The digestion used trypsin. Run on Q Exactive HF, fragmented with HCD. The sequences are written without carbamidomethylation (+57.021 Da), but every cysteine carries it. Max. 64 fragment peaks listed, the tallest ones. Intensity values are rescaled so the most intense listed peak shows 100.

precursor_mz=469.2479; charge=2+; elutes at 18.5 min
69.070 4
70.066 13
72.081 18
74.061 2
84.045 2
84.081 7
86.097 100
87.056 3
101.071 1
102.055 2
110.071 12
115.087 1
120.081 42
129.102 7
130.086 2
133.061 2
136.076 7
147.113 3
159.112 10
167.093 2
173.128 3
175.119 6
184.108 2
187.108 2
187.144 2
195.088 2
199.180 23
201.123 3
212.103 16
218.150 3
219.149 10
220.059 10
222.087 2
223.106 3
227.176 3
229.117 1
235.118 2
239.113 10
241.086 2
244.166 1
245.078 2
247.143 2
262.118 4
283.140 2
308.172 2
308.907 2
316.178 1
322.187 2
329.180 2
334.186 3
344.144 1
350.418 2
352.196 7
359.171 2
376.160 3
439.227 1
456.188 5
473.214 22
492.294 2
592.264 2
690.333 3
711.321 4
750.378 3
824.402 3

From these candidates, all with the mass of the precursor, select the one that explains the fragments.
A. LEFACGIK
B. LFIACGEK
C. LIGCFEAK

The answer is LIGCFEAK, option C. Matched ions (b and y): 2 for A, 2 for B and 5 for C.

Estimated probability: 85%
Fragment assignments:
84.05 → imm. E-H2O
84.08 → imm. K-NH3
86.10 → imm. L/I
102.06 → imm. E
120.08 → imm. F
129.10 → y1-H2O
130.09 → y1-NH3
147.11 → y1
199.18 → a2
201.12 → y2-NH3
218.15 → y2
227.18 → b2
329.18 → y3-H2O
711.32 → y6
824.40 → y7